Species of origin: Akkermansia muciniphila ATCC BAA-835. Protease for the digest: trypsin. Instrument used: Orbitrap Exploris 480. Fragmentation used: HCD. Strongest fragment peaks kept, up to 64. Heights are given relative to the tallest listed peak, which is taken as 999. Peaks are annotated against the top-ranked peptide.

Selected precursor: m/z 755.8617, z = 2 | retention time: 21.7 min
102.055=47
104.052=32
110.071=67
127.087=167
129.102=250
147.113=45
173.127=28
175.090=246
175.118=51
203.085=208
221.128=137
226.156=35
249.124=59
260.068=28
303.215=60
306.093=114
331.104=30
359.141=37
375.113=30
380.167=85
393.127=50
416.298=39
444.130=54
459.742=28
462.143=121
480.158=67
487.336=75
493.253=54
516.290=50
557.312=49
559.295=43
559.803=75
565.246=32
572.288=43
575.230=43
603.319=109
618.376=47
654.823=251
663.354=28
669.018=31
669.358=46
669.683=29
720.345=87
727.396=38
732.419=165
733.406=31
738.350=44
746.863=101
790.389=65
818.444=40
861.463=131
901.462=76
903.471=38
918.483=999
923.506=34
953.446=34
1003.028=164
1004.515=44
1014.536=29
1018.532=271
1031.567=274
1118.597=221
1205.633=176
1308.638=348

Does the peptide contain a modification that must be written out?
No, nothing to report.

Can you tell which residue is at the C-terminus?
Lysine [K].

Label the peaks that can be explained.
147.113 -> y1 +K, 303.215 -> y2 +R, 416.298 -> y3 +L, 487.336 -> y4 +A, 618.376 -> y5 +M, 732.419 -> y6 +N, 861.463 -> y7 +E, 918.483 -> y8 +G, 459.742 -> y8++, 1031.567 -> y9 +I, 516.290 -> y9++, 1118.597 -> y10 +S, 559.803 -> y10++, 1205.633 -> y11 +S, 603.319 -> y11++, 1308.638 -> y12 +C, 654.823 -> y12++, 720.345 -> y13++ +M, 203.085 -> b2 +AM, 306.093 -> b3 +C, 393.127 -> b4 +S, 480.158 -> b5 +S, 129.102 -> y1-H2O, 901.462 -> y8-NH3, 1014.536 -> y9-NH3, 375.113 -> b4-H2O, 462.143 -> b5-H2O, 575.230 -> b6-H2O, 175.090 -> a2, 746.863 -> parent-H2O++, 102.055 -> imm(E), 104.052 -> imm(M)

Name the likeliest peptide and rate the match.
- AMCSSIGENMALRK, 99%

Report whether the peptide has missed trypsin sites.
The number of missed sites is 1: after R13.

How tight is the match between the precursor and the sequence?
The m/z should be 755.8624 in theory, so the error is -0.9 ppm.